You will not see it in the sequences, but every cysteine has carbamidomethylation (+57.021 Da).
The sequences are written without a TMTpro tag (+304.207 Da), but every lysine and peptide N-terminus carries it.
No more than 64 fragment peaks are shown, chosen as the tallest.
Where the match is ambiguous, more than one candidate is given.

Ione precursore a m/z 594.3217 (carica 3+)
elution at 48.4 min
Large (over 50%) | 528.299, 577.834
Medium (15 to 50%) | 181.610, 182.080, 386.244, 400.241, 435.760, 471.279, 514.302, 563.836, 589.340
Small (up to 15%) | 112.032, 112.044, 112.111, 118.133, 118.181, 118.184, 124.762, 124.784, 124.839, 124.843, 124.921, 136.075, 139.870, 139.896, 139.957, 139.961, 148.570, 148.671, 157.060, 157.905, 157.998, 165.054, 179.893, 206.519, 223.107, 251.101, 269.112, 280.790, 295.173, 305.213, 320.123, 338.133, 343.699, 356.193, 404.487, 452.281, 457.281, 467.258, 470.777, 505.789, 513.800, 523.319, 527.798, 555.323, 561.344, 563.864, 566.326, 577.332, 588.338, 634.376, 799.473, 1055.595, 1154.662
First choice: FHPLAANVLASSSY
Assignment confidence: 99%
Modified residues: only the fixed ones | Calculated monoisotopic mass: 1779.9480 Da | Mass error: -2.7 ppm | Explained intensity: 67% | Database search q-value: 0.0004 | Source protein: Coronin-7 (CORO7, P57737) | Position in protein: 602-615 | Organism: Homo sapiens | Precursor neutral mass: 1779.943 Da | Stretches of unproven order: A10-S12
Ion assignments: 528.299 -> b7++ | 577.834 -> b8++ | 471.279 -> b6++ | 435.760 -> b5++ | 589.340 -> b2+ | 400.241 -> b4++ | 182.080 -> y1+ | 269.112 -> y2+ | 634.376 -> b9++ | 136.075 -> imm Y | 343.699 -> b3++ | 295.173 -> b2++ | 251.101 -> y2-H2O+ | 452.281 -> b1+ | 1055.595 -> b7+ | 305.213 -> intact tag | 799.473 -> b4+ | 566.326 -> internal PLAANV | 356.193 -> internal AANV | 561.344 -> a2+ | 1154.662 -> b8+ | 338.133 -> y3-H2O+ | 467.258 -> internal PLAAN

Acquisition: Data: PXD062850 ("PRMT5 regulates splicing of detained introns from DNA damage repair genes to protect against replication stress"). Sample origin: Homo sapiens. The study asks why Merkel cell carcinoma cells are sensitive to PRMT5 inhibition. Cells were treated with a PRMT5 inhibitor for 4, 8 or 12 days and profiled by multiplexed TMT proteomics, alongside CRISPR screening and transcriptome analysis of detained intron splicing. Urea lysis, reduction and alkylation, chloroform-methanol precipitation, LysC/trypsin digestion, TMT labelling, basic pH reversed-phase fractionation (96 concatenated to 24, 12 analysed), LC-MS/MS on Orbitrap Eclipse. Conditions of this sample: material: Merkel cell carcinoma cells. The protease used was trypsin. Spectra from Orbitrap Eclipse, fragmentation method HCD.